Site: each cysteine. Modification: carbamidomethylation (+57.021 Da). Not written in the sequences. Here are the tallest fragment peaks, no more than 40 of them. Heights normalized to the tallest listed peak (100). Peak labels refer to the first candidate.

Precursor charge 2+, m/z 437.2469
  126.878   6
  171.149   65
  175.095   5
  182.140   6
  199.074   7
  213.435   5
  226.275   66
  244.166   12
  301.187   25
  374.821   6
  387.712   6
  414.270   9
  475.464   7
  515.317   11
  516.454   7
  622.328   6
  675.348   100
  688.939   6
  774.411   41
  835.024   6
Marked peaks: 171.15 -> a2; 244.17 -> y2; 301.19 -> y3; 387.71 -> y7²⁺; 414.27 -> y4; 515.32 -> y5; 675.35 -> y6; 774.41 -> y7
First choice: VVCTLGPK (confident)
Theoretical neutral mass: 872.4790 Da
Intensity explained: 67%
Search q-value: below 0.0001
Order not fixed by the main ion series: P7-K8

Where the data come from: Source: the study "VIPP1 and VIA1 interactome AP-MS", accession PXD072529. The study's record names Synechocystis sp. PCC 6803 and Chlamydomonas reinhardtii. The sample: extract: co-immunoprecipitation eluate, in-gel trypsin digest. The enzyme used for digestion was trypsin. MS2 fragmentation method: HCD.